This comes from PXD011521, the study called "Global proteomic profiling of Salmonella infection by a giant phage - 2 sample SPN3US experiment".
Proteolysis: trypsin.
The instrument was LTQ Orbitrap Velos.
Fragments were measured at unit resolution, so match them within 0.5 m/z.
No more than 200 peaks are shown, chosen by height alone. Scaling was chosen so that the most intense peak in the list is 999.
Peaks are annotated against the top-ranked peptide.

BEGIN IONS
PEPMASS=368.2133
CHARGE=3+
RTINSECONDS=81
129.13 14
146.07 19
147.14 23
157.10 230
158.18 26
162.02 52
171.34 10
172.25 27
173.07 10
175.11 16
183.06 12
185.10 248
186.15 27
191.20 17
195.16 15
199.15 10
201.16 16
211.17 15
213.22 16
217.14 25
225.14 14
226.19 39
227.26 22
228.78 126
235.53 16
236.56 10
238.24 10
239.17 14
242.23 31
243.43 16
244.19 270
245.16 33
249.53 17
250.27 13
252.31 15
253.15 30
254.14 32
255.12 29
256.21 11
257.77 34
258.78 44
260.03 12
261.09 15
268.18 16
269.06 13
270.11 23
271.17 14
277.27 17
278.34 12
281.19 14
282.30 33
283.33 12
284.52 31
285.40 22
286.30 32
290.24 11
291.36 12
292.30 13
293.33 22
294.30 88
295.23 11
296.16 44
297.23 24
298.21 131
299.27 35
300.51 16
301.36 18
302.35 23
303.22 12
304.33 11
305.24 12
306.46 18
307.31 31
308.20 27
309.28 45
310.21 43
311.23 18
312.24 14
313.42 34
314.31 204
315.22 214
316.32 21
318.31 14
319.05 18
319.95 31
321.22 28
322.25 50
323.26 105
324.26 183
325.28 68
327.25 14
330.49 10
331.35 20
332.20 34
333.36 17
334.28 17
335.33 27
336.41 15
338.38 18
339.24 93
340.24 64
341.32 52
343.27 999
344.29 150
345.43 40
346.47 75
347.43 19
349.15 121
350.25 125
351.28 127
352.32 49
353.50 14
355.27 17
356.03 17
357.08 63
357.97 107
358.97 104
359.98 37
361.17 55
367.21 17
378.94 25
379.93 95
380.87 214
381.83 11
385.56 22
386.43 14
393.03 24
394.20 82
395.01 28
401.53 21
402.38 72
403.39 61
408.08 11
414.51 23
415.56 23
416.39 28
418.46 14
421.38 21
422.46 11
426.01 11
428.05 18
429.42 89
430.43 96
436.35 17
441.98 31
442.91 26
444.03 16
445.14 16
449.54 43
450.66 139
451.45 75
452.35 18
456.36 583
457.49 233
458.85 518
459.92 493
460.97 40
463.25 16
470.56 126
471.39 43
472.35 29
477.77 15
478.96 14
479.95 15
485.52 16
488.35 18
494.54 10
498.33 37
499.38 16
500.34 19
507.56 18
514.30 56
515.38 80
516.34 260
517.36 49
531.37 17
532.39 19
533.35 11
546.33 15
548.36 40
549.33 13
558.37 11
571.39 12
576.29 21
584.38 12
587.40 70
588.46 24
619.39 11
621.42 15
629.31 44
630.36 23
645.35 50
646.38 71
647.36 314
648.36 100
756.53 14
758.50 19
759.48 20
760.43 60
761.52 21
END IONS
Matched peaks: 147.14 y1 +K; 244.19 y2 +P; 343.27 y3 +V; 456.36 y4 +I; 228.78 y4++; 516.34 y8++; 185.10 b2 +AI; 298.21 b3 +L; 647.36 b5 +W(ox)M(ox); 324.26 b5++; 760.43 b6 +I; 380.87 b6++; 430.43 b7++ +V; 315.22 b5-H2O++; 157.10 a2; 457.49 y4 isotope; 648.36 b5 isotope; 761.52 b6 isotope
Putative IDs:
1. AILW(ox)M(ox)IVPK (confidence 0.85)
Mods: oxidation on W4 and oxidation on M5
Formula: C53H87N11O12S
Matched intensity: 38%
Bonds covered: 7 of 8
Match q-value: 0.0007
Neutral mass: 1101.618 Da